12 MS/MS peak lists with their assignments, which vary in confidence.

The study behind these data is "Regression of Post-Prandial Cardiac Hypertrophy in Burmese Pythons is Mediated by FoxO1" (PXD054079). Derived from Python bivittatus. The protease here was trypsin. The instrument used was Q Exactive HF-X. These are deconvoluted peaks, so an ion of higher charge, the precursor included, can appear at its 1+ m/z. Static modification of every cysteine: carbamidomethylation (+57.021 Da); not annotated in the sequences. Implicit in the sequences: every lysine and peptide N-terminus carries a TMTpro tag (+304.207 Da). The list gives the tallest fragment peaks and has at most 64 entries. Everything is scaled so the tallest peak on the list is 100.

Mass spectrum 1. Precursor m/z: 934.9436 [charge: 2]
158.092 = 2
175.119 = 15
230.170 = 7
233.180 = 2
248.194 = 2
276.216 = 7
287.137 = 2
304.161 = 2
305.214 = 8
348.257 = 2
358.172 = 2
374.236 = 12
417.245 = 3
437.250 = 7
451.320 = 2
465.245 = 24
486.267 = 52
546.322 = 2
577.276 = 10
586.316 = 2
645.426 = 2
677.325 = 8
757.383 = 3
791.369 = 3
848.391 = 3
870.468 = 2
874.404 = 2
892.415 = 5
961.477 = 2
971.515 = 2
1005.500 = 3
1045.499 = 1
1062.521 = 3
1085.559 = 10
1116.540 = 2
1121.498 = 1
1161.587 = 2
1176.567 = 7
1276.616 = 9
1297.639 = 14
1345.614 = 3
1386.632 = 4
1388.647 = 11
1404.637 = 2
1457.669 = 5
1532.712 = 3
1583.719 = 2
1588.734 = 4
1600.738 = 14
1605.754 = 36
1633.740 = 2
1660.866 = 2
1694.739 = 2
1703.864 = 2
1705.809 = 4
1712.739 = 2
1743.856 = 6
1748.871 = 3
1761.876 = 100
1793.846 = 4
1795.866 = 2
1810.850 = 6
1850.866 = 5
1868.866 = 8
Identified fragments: no ion series assigned
Call: none found

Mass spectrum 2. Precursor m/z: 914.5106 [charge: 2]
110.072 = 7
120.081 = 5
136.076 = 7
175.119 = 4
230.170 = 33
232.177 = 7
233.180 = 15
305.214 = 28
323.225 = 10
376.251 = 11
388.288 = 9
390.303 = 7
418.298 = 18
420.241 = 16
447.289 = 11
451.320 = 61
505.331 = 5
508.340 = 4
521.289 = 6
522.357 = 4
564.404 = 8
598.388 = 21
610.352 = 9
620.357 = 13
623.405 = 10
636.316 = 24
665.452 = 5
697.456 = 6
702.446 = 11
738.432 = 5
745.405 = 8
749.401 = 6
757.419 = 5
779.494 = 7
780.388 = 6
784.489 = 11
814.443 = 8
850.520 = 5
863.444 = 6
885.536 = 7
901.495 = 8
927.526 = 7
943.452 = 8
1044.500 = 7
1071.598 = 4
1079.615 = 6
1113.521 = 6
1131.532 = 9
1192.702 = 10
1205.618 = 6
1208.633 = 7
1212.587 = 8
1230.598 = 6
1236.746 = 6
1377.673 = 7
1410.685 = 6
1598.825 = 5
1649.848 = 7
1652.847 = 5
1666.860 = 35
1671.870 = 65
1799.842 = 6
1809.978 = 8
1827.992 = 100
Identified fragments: no ion series assigned
Call: unassigned

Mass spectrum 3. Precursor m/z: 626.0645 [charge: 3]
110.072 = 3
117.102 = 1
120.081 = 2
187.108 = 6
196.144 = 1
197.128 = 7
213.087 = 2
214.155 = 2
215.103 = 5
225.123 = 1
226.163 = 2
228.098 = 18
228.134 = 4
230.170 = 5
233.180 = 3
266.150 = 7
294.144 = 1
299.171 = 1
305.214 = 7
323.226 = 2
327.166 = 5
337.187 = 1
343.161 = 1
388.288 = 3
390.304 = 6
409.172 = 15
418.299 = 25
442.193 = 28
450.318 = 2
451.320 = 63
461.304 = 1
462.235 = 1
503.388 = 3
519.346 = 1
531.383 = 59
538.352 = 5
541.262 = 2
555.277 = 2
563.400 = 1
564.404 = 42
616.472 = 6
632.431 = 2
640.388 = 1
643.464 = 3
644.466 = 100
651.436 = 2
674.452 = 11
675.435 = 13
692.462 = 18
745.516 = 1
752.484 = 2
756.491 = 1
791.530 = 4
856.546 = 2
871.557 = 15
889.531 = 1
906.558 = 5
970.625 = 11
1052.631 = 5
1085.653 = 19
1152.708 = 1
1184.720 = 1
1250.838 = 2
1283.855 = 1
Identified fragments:
451.32 y1 +K
226.16 y1++
564.40 y2 +L
692.46 y3 +Q
791.53 y4 +V
906.56 y5 +D
418.30 b1 +L
531.38 b2 +I
644.47 b3 +L
871.56 b5 +P[Oxidation]N
970.63 b6 +V
1085.65 b7 +D
1184.72 b8 +V
674.45 y3-H2O
675.44 y3-NH3
889.53 y5-NH3
390.30 a1
503.39 a2
616.47 a3
187.11 VD-CO internal
215.10 VD internal
228.10 P[Oxidation]N internal
228.13 VQ internal
327.17 P[Oxidation]NV internal
343.16 DVQ internal
442.19 P[Oxidation]NVD internal
541.26 P[Oxidation]NVDV internal
305.21 intact tag
Call: LILP[Oxidation]NVDVQLK
Match confidence: 75%
Next best: anything else (25%)

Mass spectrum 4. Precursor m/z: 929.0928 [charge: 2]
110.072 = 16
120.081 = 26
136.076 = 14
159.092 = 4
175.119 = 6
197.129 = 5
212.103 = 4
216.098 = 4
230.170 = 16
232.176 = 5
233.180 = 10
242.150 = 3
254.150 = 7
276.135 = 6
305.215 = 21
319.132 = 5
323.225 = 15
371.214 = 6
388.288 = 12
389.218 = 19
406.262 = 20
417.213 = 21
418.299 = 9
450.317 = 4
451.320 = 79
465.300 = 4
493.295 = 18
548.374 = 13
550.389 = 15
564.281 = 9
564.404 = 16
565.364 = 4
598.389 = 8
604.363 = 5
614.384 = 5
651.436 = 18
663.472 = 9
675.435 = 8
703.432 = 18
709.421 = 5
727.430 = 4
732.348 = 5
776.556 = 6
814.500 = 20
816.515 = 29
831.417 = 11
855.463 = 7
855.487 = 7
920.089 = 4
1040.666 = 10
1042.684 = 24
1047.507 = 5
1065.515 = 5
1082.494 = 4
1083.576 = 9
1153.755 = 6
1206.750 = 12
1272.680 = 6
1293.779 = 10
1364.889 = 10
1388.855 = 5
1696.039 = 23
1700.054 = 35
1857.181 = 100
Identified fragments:
451.32 y1 +K
564.40 y2 +I
651.44 y3 +S
814.50 y4 +Y
1040.67 y6 +LL
1153.76 y7 +L
406.26 b1 +T
493.30 b2 +S
703.43 b4 +PI
816.52 b5 +L
1042.68 b7 +LL
465.30 a2
675.44 a4
136.08 Imm-Y
305.22 intact tag
Call: TSPILLLYSIK at M+1
Match confidence: 99%
Next best: n/a
Share of listed intensity explained: 36% | Backbone bonds with an ion: 8 of 10 | Stretches of unproven order: P3-I4

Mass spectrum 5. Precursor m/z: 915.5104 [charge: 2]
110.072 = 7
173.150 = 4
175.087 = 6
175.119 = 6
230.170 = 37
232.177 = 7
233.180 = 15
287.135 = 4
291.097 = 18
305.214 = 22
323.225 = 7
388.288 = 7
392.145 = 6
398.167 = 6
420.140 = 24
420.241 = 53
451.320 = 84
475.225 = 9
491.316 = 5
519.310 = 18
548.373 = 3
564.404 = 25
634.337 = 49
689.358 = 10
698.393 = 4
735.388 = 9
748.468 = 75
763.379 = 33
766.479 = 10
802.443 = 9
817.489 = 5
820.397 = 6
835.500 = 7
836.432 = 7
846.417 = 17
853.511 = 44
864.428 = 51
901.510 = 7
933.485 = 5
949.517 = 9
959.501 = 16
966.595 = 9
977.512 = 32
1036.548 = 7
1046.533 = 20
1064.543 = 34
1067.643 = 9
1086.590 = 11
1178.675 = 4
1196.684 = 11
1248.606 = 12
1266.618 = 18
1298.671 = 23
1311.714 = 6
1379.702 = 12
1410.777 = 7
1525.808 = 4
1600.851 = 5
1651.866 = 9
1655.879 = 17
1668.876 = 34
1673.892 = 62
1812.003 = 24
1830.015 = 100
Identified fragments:
451.32 y1 +K
564.40 y2 +I
766.48 y3 +W[Oxidation]
853.51 y4 +S
966.60 y5 +I
1067.64 y6 +T
1196.68 y7 +E
1311.71 y8 +D
1410.78 y9 +V
420.24 b1 +D
519.31 b2 +V
634.34 b3 +D
763.38 b4 +E
864.43 b5 +T
977.51 b6 +I
1064.54 b7 +S
1266.62 b8 +W[Oxidation]
1379.70 b9 +I
748.47 y3-H2O
835.50 y4-H2O
1178.68 y7-H2O
846.42 b5-H2O
959.50 b6-H2O
1046.53 b7-H2O
1248.61 b8-H2O
491.32 a2
735.39 a4
836.43 a5
949.52 a6
1036.55 a7
1830.02 parent
305.21 intact tag
Call: DVDETISW[Oxidation]IK
Match confidence: 90%
Next best: n/a
Error: -0.3 ppm | Share of listed intensity explained: 67% | Backbone bonds with an ion: 9 of 9 | Stretches of unproven order: none

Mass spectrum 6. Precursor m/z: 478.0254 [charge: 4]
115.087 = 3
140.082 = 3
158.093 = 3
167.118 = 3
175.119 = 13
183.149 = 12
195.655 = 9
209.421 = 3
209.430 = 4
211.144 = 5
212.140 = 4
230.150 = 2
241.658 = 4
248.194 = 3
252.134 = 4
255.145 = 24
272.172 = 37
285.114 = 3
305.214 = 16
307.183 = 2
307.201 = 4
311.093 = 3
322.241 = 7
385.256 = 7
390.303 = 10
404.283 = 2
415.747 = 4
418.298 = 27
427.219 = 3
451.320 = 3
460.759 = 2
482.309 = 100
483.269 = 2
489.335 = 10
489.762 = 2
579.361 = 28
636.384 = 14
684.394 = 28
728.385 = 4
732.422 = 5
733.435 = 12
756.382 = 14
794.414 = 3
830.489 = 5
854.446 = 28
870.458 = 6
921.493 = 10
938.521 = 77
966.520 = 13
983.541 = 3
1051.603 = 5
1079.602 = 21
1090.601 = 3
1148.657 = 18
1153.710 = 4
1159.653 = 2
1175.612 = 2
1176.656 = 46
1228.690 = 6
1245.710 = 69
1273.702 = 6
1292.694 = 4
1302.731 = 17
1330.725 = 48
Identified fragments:
175.12 y1 +R
272.17 y2 +P
385.26 y3 +I
482.31 y4 +P
241.66 y4++
579.36 y5 +P
636.38 y6 +G
733.44 y7 +P
830.49 y8 +P
415.75 y8++
1153.71 y11 +PIL
1292.69 y12 +D[Cation:Al]
418.30 b1 +I
489.34 b2 +A
756.38 b4 +QD[Cation:Al]
966.52 b6 +PI
1079.60 b7 +L
1176.66 b8 +P
1273.70 b9 +P
1330.73 b10 +G
158.09 y1-NH3
255.15 y2-NH3
390.30 a1
728.39 a4
938.52 a6
1051.60 a7
1148.66 a8
1245.71 a9
1302.73 a10
183.15 PI-CO internal
211.14 PI internal
252.13 PPG internal
305.21 intact tag
Call: IAQDPILPPGPPIPR + an aluminium ion in place of three protons (+23.958 Da) (site open)
Match confidence: 90%
Next best: n/a

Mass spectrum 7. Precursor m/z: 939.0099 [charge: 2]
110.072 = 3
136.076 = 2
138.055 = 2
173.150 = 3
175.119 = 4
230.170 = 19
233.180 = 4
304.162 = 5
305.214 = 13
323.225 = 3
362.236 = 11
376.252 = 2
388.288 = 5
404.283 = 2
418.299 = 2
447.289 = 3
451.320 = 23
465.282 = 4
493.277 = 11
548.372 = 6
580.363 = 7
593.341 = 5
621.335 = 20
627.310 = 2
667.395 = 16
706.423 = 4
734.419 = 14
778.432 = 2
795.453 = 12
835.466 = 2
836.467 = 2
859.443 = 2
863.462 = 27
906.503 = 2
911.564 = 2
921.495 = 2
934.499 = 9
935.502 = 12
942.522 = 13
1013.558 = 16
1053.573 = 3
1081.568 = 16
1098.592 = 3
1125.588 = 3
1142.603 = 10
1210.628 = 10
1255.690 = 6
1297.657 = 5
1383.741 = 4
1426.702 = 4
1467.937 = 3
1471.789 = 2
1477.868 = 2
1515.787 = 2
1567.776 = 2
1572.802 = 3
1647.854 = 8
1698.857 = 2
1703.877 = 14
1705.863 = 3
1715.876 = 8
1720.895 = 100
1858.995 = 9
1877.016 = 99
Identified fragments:
451.32 y1 +K
580.36 y2 +E
667.40 y3 +S
795.45 y4 +Q
942.52 y5 +F
1013.56 y6 +A
1142.60 y7 +E
1255.69 y8 +L
1383.74 y9 +Q
362.24 b1 +G
493.28 b2 +M
621.34 b3 +Q
734.42 b4 +L
863.46 b5 +E
934.50 b6 +A
1081.57 b7 +F
778.43 y4-NH3
465.28 a2
593.34 a3
706.42 a4
835.47 a5
906.50 a6
1053.57 a7
305.21 intact tag
836.47 a5 isotope
935.50 b6 isotope
Call: GMQLEAFQSEK at M+1
Match confidence: 99%
Next best: n/a
Share of listed intensity explained: 42% | Backbone bonds with an ion: 10 of 10 | Stretches of unproven order: none

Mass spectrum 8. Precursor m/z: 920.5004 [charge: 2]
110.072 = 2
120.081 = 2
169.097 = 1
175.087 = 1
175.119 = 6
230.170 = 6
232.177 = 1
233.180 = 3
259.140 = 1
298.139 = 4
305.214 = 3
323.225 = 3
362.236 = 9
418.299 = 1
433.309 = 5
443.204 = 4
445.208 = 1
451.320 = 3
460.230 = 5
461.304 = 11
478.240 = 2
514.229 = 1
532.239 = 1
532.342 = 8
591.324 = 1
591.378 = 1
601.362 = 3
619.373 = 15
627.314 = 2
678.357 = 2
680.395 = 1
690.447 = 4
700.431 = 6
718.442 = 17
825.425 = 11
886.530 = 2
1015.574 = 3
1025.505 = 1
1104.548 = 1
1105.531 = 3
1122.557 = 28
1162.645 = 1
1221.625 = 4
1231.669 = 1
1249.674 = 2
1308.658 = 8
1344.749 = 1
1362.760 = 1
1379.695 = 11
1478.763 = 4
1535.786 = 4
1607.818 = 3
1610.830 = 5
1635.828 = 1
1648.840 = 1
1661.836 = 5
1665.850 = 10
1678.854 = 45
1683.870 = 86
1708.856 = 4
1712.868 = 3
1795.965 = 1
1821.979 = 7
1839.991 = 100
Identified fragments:
175.12 y1 +R
478.24 y3 +W[Oxidation]T
591.32 y4 +I
678.36 y5 +S
825.43 y6 +F
1025.51 y8 +AE
1122.56 y9 +P
1221.63 y10 +V
1308.66 y11 +S
1379.70 y12 +A
1478.76 y13 +V
362.24 b1 +G
461.30 b2 +V
532.34 b3 +A
619.37 b4 +S
718.44 b5 +V
886.53 b7 +PA
1015.57 b8 +E
1162.65 b9 +F
1249.67 b10 +S
1362.76 b11 +I
259.14 y2-NH3
460.23 y3-H2O
1104.55 y9-H2O
1105.53 y9-NH3
601.36 b4-H2O
700.43 b5-H2O
1231.67 b10-H2O
1344.75 b11-H2O
433.31 a2
591.38 a4
690.45 a5
1839.99 parent
298.14 PAE internal
445.21 PAEF internal
532.24 PAEFS internal
120.08 Imm-F
305.21 intact tag
Call: GVASVPAEFSIW[Oxidation]TR
Match confidence: 75%
Next best: anything else (25%)

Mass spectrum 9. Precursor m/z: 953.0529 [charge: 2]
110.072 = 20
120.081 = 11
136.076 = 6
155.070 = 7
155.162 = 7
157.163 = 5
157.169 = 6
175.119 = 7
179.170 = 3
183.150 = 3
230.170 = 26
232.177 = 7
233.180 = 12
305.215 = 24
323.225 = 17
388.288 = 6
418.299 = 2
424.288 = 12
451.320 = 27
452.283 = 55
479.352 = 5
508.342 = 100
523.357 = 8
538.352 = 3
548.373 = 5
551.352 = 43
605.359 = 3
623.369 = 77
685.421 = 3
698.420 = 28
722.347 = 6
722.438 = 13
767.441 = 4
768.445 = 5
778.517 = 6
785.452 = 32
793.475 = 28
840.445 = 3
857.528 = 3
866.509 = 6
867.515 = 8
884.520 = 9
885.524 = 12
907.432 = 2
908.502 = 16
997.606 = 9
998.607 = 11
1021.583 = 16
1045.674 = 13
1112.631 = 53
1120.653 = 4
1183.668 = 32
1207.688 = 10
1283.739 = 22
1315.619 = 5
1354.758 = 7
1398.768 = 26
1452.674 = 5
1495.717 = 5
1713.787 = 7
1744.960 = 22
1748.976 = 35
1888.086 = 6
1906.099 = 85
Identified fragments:
451.32 y1 +K
508.34 y2 +G
623.37 y3 +N[Deamidated]
722.44 y4 +V
793.48 y5 +A
908.50 y6 +D
1021.58 y7 +L
1120.65 y8 +V
1207.69 y9 +S
1354.76 y10 +F
452.28 b1 +F
551.35 b2 +V
698.42 b3 +F
785.45 b4 +S
884.52 b5 +V
997.61 b6 +L
1112.63 b7 +D
1183.67 b8 +A
605.36 y3-H2O
767.44 b4-H2O
866.51 b5-H2O
424.29 a1
523.36 a2
120.08 Imm-F
305.22 intact tag
998.61 b6 isotope
Call: FVFSVLDAVN[Deamidated]GK
Match confidence: 99%
Next best: n/a
Error: +0.4 ppm | Share of listed intensity explained: 60% | Backbone bonds with an ion: 11 of 11 | Stretches of unproven order: none

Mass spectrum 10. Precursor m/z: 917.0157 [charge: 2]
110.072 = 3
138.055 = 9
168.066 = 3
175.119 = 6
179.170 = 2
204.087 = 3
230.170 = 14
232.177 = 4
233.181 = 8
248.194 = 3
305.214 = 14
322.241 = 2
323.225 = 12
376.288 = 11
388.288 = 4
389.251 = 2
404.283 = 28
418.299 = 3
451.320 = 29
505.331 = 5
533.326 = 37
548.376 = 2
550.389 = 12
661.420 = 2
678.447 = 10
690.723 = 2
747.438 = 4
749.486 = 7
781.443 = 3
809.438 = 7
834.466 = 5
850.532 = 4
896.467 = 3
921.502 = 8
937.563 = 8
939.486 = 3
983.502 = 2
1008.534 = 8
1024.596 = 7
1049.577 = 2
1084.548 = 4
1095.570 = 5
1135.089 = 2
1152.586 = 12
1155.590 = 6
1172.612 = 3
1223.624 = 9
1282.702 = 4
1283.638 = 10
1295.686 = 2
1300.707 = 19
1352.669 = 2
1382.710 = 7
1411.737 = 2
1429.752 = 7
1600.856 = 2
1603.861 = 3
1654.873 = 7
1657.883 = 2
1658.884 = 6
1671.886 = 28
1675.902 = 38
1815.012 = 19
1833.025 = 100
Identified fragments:
451.32 y1 +K
550.39 y2 +V
678.45 y3 +Q
749.49 y4 +A
850.53 y5 +T
937.56 y6 +S
1024.60 y7 +S
1300.71 y9 +P[Oxidation]Y
1429.75 y10 +E
404.28 b1 +V
533.33 b2 +E
809.44 b4 +P[Oxidation]Y
896.47 b5 +S
983.50 b6 +S
1084.55 b7 +T
1155.59 b8 +A
1283.64 b9 +Q
1382.71 b10 +V
661.42 y3-NH3
1282.70 y9-H2O
1411.74 y10-H2O
376.29 a1
505.33 a2
781.44 a4
1833.03 parent
305.21 intact tag
Call: VEP[Oxidation]YSSTAQVK
Match confidence: 75%
Next best: anything else (25%)

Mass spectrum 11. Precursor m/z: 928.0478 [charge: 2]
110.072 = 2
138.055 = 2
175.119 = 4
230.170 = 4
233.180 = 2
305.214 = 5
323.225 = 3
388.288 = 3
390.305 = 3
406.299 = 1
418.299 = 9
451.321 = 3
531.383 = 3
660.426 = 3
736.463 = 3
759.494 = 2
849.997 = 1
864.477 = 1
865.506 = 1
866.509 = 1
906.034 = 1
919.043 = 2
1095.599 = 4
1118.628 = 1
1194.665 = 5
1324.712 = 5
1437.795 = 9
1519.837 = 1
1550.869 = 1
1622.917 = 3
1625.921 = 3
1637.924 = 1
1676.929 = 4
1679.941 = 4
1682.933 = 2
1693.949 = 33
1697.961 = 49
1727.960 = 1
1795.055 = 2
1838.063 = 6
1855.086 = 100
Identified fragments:
175.12 y1 +R
736.46 y3 +KE
865.51 y4 +E
1095.60 y6 +TE
1194.67 y7 +V
418.30 b1 +L
531.38 b2 +L
660.43 b3 +E
759.49 b4 +V
1118.63 b7 +TEE
390.31 a1
305.21 intact tag
866.51 y4 isotope
Call: LLEVTEEKER at M+1
Match confidence: 90%
Next best: n/a
Share of listed intensity explained: 15% | Backbone bonds with an ion: 7 of 9 | Stretches of unproven order: T5-E6, K8-E9

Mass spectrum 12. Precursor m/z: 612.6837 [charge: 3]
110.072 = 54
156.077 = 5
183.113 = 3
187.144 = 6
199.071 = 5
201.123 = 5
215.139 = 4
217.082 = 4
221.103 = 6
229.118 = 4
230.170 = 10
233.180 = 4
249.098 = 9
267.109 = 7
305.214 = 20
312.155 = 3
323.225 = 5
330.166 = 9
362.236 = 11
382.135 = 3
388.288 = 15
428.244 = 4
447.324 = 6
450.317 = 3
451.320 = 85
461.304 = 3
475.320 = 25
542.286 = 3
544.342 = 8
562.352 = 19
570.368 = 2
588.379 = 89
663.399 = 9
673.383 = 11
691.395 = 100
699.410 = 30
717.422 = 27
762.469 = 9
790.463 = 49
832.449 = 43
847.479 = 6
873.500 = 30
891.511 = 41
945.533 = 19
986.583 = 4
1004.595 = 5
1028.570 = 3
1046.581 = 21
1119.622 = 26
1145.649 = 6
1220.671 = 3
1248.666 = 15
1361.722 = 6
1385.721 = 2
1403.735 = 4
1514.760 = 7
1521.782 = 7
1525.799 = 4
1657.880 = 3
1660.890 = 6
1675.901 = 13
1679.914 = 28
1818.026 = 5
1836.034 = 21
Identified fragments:
451.32 y1 +K
588.38 y2 +H
717.42 y3 +E
832.45 y4 +N[Deamidated]
945.53 y5 +L
1046.58 y6 +T
1145.65 y7 +V
1361.72 y9 +SE
362.24 b1 +G
475.32 b2 +I
562.35 b3 +S
691.40 b4 +E
790.46 b5 +V
891.51 b6 +T
1004.60 b7 +L
1119.62 b8 +N[Deamidated]
1248.67 b9 +E
1385.72 b10 +H
570.37 y2-H2O
699.41 y3-H2O
1028.57 y6-H2O
544.34 b3-H2O
673.38 b4-H2O
873.50 b6-H2O
986.58 b7-H2O
447.32 a2
663.40 a4
762.47 a5
1220.67 a9
1836.03 parent
183.11 IS-H2O internal
187.14 TL-CO internal
199.07 SE-H2O internal
201.12 IS internal
215.14 TL internal
217.08 SE internal
229.12 EV internal
249.10 EH-H2O internal
267.11 EH internal
312.16 ISE-H2O internal
330.17 ISE internal
382.14 N[Deamidated]EH internal
110.07 Imm-H
305.21 intact tag
Call: GISEVTLN[Deamidated]EHK
Match confidence: 99%
Next best: n/a
Error: +0.4 ppm | Share of listed intensity explained: 86% | Backbone bonds with an ion: 10 of 10 | Stretches of unproven order: none